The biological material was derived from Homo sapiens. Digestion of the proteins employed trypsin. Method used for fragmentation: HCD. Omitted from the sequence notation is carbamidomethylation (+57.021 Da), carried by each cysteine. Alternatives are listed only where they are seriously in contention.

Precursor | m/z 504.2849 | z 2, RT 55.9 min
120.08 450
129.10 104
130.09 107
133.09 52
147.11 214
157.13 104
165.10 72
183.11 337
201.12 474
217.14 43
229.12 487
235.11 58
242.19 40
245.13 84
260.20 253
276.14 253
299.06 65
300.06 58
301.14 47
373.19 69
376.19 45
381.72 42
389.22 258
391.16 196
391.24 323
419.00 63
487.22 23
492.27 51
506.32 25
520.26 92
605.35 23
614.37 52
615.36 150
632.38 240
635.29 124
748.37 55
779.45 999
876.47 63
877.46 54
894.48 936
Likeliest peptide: LDFQLMLK (prob. 0.99)
Modified residues: none; Backbone bonds with an ion: 6 of 7; Species: Homo sapiens; Precursor neutral mass: 1006.555 Da
Peaks accounted for:
- y6, 779.45
- y7, 894.48
- b2, 229.12
- a2, 201.12
- F immonium, 120.08
- y3, 391.24
- int. FQL, 389.22
- int. FQ, 276.14
- y2, 260.20
- y5, 632.38
- y1, 147.11
- int. DFQ, 391.16
- y5-NH3, 615.36
- y1-NH3, 130.09
- y1-H2O, 129.10
- int. FQLM, 520.26
- int. LM, 245.13
- int. QLM, 373.19
- y7-H2O, 876.47
- b6, 748.37
- y7-NH3, 877.46
- b3, 376.19
- int. LM-CO, 217.14
- y6-NH3++, 381.72
- y2-H2O, 242.19
- b4-NH3, 487.22